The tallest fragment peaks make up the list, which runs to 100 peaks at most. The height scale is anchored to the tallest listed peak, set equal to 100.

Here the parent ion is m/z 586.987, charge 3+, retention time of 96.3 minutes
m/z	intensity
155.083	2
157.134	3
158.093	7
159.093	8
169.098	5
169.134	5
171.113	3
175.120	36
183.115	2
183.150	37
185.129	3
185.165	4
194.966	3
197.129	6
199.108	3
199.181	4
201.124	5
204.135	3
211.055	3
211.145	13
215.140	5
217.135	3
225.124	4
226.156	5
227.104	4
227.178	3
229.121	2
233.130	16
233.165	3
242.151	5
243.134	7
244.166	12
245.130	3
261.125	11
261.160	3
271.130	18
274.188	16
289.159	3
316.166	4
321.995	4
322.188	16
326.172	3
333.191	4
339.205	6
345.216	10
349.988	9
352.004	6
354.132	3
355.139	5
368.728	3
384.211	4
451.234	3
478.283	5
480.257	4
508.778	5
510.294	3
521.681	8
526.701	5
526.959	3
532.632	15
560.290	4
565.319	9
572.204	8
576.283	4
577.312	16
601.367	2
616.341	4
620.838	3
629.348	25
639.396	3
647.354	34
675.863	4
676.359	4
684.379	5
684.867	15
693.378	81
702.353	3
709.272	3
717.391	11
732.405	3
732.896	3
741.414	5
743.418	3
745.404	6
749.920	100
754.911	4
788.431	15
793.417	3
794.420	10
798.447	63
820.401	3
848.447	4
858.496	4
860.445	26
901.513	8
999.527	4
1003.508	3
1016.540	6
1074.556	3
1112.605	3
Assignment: YPLQQLRPWPFSAR
Confidence: 99%
PTMs: none
Formula: C84H123N23O19
Monoisotopic mass: 1757.9366 Da
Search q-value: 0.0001
Peak labels:
ion	m/z
y1-NH3	158.09
immonium W	159.09
y1	175.12
int. PL-CO	183.15
int. PL	211.15
int. PF-CO	217.14
a2	233.13
int. LQ	242.15
int. PF	245.13
b2	261.13
y5 2+	289.16
y3-NH3	316.17
y3	333.19
int. PLQ	339.21
y4	480.26
y8 2+	508.78
y13 3+	532.63
y5-NH3	560.29
y9 2+	565.32
y5	577.31
y10-NH3 2+	620.84
y10 2+	629.35
y11-H2O 2+	684.38
y11-NH3 2+	684.87
y11 2+	693.38
y12-NH3 2+	741.41
b6	743.42
y12 2+	749.92
y13 2+	798.45
y7	860.45
y8-NH3	999.53
y8	1016.54
y9-NH3	1112.61

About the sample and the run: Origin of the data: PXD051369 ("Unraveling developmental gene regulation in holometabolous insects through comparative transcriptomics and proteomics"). This sample is of Bombyx mori origin. The sample: material: whole animal; time: pupa, day 3 post-pupation; stage: pupa. Peptides were generated by digestion with trypsin. Instrument: Orbitrap Exploris 480 (fragmentation by HCD).